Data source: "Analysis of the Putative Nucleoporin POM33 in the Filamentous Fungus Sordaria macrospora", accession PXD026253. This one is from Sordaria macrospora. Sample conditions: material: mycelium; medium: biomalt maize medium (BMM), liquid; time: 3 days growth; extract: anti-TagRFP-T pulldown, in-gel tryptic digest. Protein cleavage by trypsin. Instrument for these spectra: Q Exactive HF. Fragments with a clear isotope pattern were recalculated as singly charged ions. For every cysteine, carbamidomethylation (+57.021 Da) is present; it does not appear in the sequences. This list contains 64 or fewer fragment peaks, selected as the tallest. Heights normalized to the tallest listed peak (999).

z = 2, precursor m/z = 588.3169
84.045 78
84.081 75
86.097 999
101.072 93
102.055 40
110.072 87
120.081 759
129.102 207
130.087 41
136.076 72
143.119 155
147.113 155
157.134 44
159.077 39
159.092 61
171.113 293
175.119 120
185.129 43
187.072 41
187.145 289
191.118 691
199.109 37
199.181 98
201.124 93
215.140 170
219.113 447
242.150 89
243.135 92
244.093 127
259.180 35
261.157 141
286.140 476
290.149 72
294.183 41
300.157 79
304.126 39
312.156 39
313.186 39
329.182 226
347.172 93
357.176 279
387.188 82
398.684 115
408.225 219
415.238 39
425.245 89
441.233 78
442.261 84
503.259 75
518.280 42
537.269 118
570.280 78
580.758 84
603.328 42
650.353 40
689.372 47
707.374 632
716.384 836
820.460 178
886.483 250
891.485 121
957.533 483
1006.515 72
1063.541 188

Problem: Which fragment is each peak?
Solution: 147.113 [y1] | 518.280 [y4] | 716.384 [y6] | 415.238 [y7 2+] | 886.483 [y8] | 957.533 [y9] | 219.113 [b2] | 290.149 [b3] | 347.172 [b4] | 129.102 [y1-H2O] | 130.087 [y1-NH3] | 387.188 [y3-H2O] | 191.118 [a2] | 143.119 [GL-CO internal] | 171.113 [GL internal] | 187.145 [TL-CO internal] | 199.109 [PT internal] | 215.140 [TL internal] | 242.150 [AGL internal] | 243.135 [LE internal] | 441.233 [PTLE internal] | 570.280 [PTLEE internal] | 84.045 [immonium E-H2O] | 84.081 [immonium K-NH3] | 86.097 [immonium L/I] | 102.055 [immonium E] | 120.081 [immonium F]

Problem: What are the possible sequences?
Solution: AFAGLPTLEEK, 99%

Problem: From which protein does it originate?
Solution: Uncharacterized protein (SMACR_04596, A0A8S8ZYX4), residues 173 to 183.

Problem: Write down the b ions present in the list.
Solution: b2, b3 and b4.

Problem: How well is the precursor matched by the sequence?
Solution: Expected m/z 588.3190; deviation -3.5 ppm.

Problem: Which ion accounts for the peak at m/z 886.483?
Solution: Ion y8 is the peak at m/z 886.483: the last 8 residues (GLPTLEEK), charge 1+.